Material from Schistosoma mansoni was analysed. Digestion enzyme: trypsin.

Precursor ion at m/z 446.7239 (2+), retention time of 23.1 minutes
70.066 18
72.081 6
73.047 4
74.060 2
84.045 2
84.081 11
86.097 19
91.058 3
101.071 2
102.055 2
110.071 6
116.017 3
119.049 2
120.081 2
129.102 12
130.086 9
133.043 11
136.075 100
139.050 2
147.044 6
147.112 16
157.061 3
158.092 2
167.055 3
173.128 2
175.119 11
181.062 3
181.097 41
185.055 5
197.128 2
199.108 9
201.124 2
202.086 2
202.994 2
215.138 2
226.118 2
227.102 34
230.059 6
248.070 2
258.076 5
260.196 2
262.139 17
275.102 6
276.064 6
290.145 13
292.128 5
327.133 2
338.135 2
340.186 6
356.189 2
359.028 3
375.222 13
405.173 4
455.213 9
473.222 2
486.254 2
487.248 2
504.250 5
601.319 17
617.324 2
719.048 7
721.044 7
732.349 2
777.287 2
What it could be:
1. YQPEIDK: 0.80
2. another sequence or form: 0.20
Annotated peaks: immonium Y = 136.08; internal PE = 227.10; immonium L/I = 86.10; immonium P = 70.07; y_5 = 601.32; y_2 = 262.14; y_1 = 147.11; y_3 = 375.22; y_1-18 = 129.10; immonium K-17 = 84.08; internal PE-28 = 199.11; y_1-17 = 130.09; internal PEID = 455.21; internal PEI = 340.19; b_2-17 = 275.10; b_2 = 292.13; immonium E-18 = 84.05; y_4-18 = 486.25; immonium E = 102.06; internal QP = 226.12; immonium Q = 101.07; y_6-18^2 = 356.19